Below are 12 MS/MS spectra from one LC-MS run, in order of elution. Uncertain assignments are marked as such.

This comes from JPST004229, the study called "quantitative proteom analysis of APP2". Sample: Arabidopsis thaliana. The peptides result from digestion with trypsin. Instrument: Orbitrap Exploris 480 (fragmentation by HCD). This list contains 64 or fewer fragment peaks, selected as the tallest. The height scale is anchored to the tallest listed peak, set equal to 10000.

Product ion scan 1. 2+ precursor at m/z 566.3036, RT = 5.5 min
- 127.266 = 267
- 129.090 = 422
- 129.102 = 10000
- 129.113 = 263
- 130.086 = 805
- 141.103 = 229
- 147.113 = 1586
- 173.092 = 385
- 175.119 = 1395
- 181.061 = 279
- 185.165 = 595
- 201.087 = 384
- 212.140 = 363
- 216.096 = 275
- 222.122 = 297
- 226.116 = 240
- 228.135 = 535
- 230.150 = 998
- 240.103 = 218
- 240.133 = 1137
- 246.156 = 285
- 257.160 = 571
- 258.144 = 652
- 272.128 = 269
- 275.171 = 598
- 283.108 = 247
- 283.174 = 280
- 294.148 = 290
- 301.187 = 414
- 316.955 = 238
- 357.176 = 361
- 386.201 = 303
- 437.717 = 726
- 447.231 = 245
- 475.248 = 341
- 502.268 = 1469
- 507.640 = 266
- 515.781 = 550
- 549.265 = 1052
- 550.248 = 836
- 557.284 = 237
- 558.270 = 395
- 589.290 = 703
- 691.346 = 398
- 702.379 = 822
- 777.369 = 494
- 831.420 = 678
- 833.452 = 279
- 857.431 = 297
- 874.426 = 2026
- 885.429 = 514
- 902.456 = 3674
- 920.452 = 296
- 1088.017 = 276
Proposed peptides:
  TKAELNAEQK (99%)
Mods: none | Chemical formula: C47H82N14O18 | Precursor neutral mass: 1130.593 Da
What each peak is: 129.102 y1-H2O; 130.086 y1-NH3; 147.113 y1; 212.140 b2-H2O; 230.150 b2; 257.160 y2-H2O; 258.144 y2-NH3; 275.171 y2; 283.174 b3-H2O; 301.187 b3; 357.176 internal ELN; 386.201 y3-H2O; 475.248 y4; 515.781 y9^2; 589.290 y5; 702.379 y6; 831.420 y7; 857.431 b8; 885.429 y8-NH3; 902.456 y8

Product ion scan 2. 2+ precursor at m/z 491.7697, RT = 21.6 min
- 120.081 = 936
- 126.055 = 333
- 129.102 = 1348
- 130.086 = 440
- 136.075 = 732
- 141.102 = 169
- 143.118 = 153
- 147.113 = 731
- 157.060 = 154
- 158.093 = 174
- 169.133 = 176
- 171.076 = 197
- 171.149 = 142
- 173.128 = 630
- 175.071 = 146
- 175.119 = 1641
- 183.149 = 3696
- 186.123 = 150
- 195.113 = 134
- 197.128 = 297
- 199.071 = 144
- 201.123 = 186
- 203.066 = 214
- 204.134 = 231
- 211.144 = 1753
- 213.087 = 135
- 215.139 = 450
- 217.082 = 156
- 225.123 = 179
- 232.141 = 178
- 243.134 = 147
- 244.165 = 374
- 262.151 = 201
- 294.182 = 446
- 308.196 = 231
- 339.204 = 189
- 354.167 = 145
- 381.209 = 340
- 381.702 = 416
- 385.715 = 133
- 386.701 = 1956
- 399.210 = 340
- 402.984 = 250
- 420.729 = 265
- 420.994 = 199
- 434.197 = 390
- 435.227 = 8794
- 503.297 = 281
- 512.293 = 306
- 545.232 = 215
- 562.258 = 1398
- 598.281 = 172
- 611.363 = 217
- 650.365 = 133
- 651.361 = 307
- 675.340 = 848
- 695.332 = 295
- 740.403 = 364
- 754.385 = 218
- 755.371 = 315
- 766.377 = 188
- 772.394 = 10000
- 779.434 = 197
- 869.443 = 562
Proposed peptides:
  LPPIQSGDR (99%)
Mods: none | Chemical formula: C42H71N13O14 | Precursor neutral mass: 981.525 Da
What each peak is: 158.093 y1-NH3; 175.119 y1; 183.149 a2; 195.113 internal PP; 211.144 b2; 308.196 b3; 339.204 internal PIQ; 386.701 y7^2; 434.197 y4; 435.227 y8^2; 545.232 y5-NH3; 562.258 y5; 598.281 internal PIQSGD; 675.340 y6; 754.385 y7-H2O; 755.371 y7-NH3; 772.394 y7; 869.443 y8

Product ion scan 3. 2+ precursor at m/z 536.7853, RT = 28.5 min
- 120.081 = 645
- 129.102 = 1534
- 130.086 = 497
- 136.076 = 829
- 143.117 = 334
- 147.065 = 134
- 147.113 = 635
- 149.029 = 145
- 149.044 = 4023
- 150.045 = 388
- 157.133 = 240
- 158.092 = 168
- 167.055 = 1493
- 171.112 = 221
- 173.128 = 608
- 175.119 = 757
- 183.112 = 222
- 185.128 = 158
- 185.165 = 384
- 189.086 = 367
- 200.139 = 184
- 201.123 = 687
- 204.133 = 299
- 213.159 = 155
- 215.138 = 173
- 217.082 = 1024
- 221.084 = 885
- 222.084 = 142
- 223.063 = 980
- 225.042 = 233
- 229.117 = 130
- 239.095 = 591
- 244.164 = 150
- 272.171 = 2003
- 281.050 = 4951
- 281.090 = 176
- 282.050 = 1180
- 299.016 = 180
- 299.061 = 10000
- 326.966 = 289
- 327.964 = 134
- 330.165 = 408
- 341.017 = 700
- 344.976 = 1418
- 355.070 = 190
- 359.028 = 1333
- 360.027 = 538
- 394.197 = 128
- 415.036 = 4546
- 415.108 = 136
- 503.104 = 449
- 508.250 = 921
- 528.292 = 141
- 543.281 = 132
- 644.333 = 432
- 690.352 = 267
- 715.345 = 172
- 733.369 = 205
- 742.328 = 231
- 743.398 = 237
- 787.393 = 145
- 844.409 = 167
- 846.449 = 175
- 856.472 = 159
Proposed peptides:
  SELVAVSDPR (90%)
Mods: none | Chemical formula: C45H77N13O17 | Precursor neutral mass: 1071.556 Da
What each peak is: 158.092 y1-NH3; 175.119 y1; 189.086 a2; 217.082 b2; 272.171 y2; 330.165 b3; 644.333 y6; 743.398 y7

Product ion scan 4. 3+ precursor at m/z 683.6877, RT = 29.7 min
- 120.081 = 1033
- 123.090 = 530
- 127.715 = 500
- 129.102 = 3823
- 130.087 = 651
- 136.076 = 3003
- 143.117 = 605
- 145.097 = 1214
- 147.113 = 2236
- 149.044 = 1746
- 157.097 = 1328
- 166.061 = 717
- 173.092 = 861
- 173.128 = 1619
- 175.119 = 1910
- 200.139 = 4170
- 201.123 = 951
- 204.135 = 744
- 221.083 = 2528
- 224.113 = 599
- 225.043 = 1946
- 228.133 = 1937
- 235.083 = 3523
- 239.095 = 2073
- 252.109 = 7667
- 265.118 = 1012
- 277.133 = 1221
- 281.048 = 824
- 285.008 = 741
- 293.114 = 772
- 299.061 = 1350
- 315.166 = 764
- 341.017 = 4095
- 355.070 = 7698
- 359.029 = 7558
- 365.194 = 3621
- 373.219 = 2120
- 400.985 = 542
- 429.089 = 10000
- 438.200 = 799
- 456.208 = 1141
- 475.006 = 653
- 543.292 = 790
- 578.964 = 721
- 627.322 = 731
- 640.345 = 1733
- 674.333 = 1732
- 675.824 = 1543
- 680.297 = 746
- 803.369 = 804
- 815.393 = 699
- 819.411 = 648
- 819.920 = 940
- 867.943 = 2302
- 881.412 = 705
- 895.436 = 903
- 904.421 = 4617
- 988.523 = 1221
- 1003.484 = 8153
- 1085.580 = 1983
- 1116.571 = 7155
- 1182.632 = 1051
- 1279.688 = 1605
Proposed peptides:
  NISPPSSSPPPPSAEEVTKK (90%)
Mods: none | Chemical formula: C89H145N23O32 | Precursor neutral mass: 2048.041 Da
What each peak is: 129.102 y1-H2O; 130.087 y1-NH3; 147.113 y1; 200.139 a2; 228.133 b2; 315.166 b3; 543.292 y10^2; 578.964 y17^3; 640.345 y12^2; 819.411 y16^2; 819.920 y16^2 isotope; 867.943 y17^2; 988.523 y9; 1085.580 y10; 1182.632 y11; 1279.688 y12

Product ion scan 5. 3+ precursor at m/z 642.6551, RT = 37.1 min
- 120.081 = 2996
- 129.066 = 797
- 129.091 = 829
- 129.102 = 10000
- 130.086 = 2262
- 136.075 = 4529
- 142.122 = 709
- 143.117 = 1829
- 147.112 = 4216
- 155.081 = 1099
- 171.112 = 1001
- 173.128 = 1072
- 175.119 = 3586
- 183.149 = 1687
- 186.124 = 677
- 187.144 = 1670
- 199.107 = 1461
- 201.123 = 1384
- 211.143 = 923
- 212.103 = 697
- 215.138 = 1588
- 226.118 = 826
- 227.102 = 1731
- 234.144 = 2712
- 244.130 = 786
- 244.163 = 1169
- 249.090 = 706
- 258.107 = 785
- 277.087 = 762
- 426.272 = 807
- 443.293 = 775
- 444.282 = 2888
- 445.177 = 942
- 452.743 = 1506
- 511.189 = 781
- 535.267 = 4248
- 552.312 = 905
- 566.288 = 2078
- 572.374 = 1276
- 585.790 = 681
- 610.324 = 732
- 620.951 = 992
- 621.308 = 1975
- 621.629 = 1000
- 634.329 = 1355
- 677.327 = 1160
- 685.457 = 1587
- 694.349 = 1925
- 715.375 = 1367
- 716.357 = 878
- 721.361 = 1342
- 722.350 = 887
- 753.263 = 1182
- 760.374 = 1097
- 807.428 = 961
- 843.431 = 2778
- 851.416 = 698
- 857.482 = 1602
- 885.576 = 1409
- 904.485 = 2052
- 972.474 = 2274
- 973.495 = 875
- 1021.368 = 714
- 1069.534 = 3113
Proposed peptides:
  M[Oxidation]EDDKDYGASLLKPISK (90%)
Mods: oxidation on M1 | Chemical formula: C83H136N20O30S | Precursor neutral mass: 1924.943 Da
What each peak is: 129.102 y1-H2O; 130.086 y1-NH3; 136.075 imm. Y; 147.112 y1; 234.144 y2; 249.090 a2; 277.087 b2; 426.272 y4-H2O; 443.293 y8^2; 444.282 y4; 572.374 y5; 685.457 y6; 885.576 y8

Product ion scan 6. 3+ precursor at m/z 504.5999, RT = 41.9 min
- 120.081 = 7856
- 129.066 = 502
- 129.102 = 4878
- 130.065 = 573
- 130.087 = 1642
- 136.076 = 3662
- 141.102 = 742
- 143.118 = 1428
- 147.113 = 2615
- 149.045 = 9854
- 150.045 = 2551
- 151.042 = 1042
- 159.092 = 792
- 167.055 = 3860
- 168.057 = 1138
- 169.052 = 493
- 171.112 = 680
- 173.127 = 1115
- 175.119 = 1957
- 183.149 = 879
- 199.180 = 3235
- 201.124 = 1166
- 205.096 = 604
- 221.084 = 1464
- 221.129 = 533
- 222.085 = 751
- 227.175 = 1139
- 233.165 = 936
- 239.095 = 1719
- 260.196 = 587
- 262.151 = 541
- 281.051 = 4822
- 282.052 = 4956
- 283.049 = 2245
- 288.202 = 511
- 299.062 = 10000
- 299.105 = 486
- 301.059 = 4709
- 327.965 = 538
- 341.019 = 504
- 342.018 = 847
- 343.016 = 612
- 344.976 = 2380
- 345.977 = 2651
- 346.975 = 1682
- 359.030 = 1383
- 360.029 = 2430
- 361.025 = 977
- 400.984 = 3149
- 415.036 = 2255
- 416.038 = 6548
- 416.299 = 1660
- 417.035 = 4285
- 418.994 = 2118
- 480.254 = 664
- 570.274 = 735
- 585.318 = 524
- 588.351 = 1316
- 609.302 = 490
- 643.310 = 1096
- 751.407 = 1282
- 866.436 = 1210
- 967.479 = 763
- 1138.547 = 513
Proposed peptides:
  LLFGNTDYGDLRK (99%)
Mods: none | Chemical formula: C68H106N18O21 | Precursor neutral mass: 1510.778 Da
What each peak is: 120.081 imm. F; 129.102 y1-H2O; 130.087 y1-NH3; 136.076 imm. Y; 147.113 y1; 199.180 a2; 227.175 b2; 416.299 y3; 588.351 y5; 643.310 y11^2; 751.407 y6; 866.436 y7; 967.479 y8; 1138.547 y10

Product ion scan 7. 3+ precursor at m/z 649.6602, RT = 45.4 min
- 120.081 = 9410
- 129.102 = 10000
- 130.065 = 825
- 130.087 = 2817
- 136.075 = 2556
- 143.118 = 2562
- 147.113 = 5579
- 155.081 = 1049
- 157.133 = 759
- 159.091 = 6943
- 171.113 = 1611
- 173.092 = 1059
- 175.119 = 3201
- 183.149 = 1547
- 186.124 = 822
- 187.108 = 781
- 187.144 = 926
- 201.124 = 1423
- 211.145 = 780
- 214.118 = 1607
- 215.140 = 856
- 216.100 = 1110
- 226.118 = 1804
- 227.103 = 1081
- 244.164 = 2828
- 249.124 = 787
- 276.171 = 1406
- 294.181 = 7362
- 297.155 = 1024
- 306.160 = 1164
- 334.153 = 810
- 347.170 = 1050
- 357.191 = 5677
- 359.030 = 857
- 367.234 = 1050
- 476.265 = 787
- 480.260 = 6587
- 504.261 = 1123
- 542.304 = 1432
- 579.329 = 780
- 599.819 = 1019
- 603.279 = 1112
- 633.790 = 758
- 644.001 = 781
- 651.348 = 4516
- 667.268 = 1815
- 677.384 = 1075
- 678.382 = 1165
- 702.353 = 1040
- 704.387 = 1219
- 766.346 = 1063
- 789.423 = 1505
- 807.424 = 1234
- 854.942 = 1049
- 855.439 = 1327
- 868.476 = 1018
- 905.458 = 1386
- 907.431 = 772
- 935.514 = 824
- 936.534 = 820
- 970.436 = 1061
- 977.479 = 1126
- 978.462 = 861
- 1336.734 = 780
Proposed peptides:
  AGSPGIVVPQAGFVSM[Oxidation]EER (90%)
Mods: oxidation on M16 | Chemical formula: C84H135N23O28S | Precursor neutral mass: 1945.959 Da
What each peak is: 120.081 imm. F; 175.119 y1; 216.100 b3; 603.279 y5-CH4SO; 633.790 y11^2; 667.268 y5; 766.346 y6; 970.436 y8

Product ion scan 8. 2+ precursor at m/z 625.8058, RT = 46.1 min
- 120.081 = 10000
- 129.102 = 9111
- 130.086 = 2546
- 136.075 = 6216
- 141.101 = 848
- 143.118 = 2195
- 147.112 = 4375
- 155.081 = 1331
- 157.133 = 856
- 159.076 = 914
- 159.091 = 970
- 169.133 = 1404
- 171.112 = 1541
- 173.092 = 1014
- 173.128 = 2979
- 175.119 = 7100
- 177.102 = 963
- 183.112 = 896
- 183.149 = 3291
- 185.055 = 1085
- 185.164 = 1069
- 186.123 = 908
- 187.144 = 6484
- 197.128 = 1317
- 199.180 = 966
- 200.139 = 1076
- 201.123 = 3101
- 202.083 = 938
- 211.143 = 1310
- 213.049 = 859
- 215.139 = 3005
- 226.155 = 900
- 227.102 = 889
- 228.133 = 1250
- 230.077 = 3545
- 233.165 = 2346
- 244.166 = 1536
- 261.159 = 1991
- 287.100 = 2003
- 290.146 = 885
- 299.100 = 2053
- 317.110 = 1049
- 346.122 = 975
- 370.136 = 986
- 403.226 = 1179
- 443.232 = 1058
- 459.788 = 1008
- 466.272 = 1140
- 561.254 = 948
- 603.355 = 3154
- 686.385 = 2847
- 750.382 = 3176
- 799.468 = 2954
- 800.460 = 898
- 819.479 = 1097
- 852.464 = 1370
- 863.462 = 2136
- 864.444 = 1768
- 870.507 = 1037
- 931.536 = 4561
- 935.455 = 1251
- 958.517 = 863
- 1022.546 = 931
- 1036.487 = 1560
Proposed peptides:
  DNSALM[Oxidation]SILDR (99%)
Mods: oxidation on M6 | Chemical formula: C50H87N15O20S | Precursor neutral mass: 1249.597 Da
What each peak is: 175.119 y1; 202.083 a2; 213.049 b2-NH3; 230.077 b2; 290.146 y2; 299.100 b3-H2O; 317.110 b3; 370.136 b4-H2O; 403.226 y3; 603.355 y5; 686.385 y6-CH4SO; 750.382 y6; 799.468 y7-CH4SO; 863.462 y7; 870.507 y8-CH4SO

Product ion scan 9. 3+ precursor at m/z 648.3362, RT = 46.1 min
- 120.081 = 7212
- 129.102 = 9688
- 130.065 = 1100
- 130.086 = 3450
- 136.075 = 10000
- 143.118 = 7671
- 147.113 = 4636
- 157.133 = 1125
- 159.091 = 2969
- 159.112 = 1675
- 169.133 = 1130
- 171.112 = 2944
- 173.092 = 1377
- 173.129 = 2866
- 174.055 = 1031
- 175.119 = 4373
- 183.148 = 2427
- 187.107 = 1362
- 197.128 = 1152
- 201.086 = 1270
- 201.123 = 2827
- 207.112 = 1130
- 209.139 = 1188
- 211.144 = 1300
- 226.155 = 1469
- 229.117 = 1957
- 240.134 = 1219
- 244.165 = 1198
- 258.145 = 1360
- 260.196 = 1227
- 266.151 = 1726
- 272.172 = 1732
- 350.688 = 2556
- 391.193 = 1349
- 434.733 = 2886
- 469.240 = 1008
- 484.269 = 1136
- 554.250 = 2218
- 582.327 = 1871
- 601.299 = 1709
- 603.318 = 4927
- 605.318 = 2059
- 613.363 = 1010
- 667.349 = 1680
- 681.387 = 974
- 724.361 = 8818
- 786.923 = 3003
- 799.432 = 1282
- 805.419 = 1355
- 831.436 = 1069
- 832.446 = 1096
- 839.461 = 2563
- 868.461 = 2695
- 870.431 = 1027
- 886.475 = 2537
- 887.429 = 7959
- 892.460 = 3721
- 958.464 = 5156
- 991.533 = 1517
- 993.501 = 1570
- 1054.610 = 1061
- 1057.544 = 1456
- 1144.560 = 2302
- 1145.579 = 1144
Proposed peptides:
  M[Oxidation]KVEVPVSVAYGLYSER (99%)
Mods: oxidation on M1 | Chemical formula: C87H139N21O27S | Precursor neutral mass: 1941.987 Da
What each peak is: 136.075 imm. Y; 175.119 y1; 240.134 internal SVA-H2O; 258.145 internal SVA; 350.688 b6^2; 391.193 y3; 434.733 b8-H2O^2; 484.269 b9-H2O^2; 554.250 y4; 603.318 b5; 667.349 y5; 724.361 y6; 799.432 b7; 868.461 b8-H2O; 886.475 b8; 887.429 y7; 958.464 y8; 1057.544 y9; 1144.560 y10

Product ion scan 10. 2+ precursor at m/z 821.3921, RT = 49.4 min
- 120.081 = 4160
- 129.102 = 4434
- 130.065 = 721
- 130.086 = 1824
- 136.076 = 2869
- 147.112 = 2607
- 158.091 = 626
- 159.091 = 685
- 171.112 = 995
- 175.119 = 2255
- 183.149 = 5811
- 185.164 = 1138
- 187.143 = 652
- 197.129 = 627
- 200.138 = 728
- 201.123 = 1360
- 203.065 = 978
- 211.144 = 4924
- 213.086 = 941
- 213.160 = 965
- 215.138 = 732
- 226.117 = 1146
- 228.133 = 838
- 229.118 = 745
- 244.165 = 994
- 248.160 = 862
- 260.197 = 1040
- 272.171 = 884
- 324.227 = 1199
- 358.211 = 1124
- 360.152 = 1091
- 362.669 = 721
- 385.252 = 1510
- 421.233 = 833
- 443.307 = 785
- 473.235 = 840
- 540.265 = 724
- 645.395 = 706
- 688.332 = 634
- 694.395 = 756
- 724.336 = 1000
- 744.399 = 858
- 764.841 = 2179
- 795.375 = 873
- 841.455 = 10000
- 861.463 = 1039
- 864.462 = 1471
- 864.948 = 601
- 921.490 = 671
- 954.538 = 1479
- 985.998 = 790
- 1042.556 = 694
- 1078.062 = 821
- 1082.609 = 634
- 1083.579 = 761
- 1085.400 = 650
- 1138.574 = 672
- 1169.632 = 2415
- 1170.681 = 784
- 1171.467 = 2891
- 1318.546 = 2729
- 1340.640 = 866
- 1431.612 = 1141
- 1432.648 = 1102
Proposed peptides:
  SDVSDEAATILEYTK (75%)
  DEVDDNFIYRDLK (5%)
Different peptides fit this precursor.
Precursor neutral mass: 1640.770 Da
What each peak is (best match): 129.102 y1-H2O; 130.086 y1-NH3; 136.076 imm. Y; 147.112 y1; 203.065 b2; 248.160 y2; 540.265 y4; 921.490 y8-NH3; 1340.640 y12
Likely interfering peptide: TSGNLSQIPPFDIPR, 2+, precursor 821.43. Ions: 175.119 y1; 272.171 y2; 360.152 b4; 385.252 y3; 473.235 b5; 744.399 y6; 841.455 y7; 954.538 y8; 1169.632 y10

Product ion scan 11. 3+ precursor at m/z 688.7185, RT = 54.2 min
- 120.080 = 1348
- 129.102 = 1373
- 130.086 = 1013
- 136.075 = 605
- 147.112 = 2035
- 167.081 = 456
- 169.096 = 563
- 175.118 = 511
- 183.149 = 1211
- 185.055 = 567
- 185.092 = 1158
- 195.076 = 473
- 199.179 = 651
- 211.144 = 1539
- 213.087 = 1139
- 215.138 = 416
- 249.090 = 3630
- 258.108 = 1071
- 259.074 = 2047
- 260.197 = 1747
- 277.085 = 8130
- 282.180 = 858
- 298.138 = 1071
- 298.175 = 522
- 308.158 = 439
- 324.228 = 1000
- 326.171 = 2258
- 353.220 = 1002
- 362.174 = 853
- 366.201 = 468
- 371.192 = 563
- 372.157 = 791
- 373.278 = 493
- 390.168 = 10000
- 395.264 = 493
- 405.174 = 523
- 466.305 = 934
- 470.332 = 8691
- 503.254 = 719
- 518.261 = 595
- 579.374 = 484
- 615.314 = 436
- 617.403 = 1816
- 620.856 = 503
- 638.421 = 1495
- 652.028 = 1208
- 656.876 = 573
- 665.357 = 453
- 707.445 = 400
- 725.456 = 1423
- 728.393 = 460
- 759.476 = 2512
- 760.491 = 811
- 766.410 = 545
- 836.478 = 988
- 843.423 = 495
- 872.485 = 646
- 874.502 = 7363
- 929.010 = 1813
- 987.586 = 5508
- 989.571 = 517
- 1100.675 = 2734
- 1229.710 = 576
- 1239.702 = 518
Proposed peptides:
  APIAILGAEIDQM[Oxidation]SPPALLK (90%)
Mods: oxidation on M13 | Chemical formula: C93H158N22O28S | Precursor neutral mass: 2063.134 Da
What each peak is: 129.102 y1-H2O; 130.086 y1-NH3; 147.112 y1; 169.096 b2; 260.197 y2; 282.180 b3; 353.220 b4; 373.278 y3; 466.305 b5; 638.421 y6; 707.445 b8; 725.456 y7; 836.478 b9; 872.485 y8
Likely interfering peptide: M[Oxidation]ELIDAAFPLLK, 2+, precursor 688.88. Ions: 277.085 b2; 390.168 b3; 470.332 y4; 503.254 b4; 617.403 y5; 759.476 y7; 874.502 y8; 987.586 y9; 1100.675 y10; 1229.710 y11

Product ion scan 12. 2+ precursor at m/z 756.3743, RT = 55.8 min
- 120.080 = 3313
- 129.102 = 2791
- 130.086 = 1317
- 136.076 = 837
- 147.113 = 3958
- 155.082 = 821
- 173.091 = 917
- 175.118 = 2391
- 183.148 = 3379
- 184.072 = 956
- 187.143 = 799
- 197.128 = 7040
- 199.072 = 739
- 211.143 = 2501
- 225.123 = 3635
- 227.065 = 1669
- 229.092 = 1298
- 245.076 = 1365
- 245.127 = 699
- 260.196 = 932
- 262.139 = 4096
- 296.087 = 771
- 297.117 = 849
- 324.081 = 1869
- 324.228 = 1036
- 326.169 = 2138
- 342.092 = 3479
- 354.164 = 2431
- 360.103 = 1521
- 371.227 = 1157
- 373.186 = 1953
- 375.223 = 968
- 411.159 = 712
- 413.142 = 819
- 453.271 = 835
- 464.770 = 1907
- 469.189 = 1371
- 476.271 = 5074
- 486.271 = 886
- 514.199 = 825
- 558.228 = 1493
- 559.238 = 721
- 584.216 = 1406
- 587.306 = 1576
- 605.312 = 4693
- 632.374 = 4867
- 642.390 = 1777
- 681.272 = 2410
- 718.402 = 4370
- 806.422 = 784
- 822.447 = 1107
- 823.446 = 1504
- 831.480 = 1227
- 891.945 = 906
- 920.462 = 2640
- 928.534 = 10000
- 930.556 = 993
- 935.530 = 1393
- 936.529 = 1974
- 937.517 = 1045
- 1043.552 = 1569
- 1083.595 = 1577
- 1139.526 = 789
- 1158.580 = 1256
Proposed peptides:
  [Gln->pyro-Glu]-QLEDDPLLETLDK (99%)
Mods: cyclisation to pyroglutamate on the N-terminus | Chemical formula: C66H106N14O26 | Precursor neutral mass: 1510.734 Da
What each peak is: 129.102 y1-H2O; 130.086 y1-NH3; 147.113 y1; 183.148 internal PL-CO; 197.128 a2; 211.143 internal PL; 225.123 b2; 227.065 internal ED-H2O; 245.076 internal ED; 262.139 y2; 324.228 internal PLL; 326.169 a3; 342.092 internal EDD-H2O; 354.164 b3; 360.103 internal EDD; 375.223 y3; 453.271 internal PLLE; 464.770 y8^2; 469.189 b4; 476.271 y4; 584.216 b5; 587.306 y5-H2O; 605.312 y5; 681.272 b6; 718.402 y6; 831.480 y7; 928.534 y8; 1043.552 y9; 1158.580 y10